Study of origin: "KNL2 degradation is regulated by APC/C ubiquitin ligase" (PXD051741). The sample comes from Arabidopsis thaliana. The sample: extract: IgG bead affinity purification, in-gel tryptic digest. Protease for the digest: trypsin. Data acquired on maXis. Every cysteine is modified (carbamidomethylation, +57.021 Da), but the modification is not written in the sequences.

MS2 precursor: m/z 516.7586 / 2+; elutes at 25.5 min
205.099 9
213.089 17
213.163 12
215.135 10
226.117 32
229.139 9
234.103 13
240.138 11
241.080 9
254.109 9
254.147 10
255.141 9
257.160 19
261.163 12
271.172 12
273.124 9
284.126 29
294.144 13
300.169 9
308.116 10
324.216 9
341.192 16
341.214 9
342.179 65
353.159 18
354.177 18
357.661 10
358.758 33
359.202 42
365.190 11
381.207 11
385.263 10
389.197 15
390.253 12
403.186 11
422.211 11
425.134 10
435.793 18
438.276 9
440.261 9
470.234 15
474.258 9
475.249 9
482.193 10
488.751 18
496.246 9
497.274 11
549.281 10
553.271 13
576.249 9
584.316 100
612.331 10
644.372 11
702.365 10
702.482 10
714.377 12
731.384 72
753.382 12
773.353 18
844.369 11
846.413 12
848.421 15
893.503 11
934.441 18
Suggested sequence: VSDFPQPSR - 0.99
Modified residues: none
Explained intensity: 34%
Bonds covered: 4 of 8
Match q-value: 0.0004
Neutral mass: 1031.503 Da
Peak identities: 284.13 (b3-H2O), 341.19 (y3-H2O), 342.18 (y3-NH3), 359.20 (y3), 470.23 (y4-NH3), 584.32 (y5), 731.38 (y6), 846.41 (y7)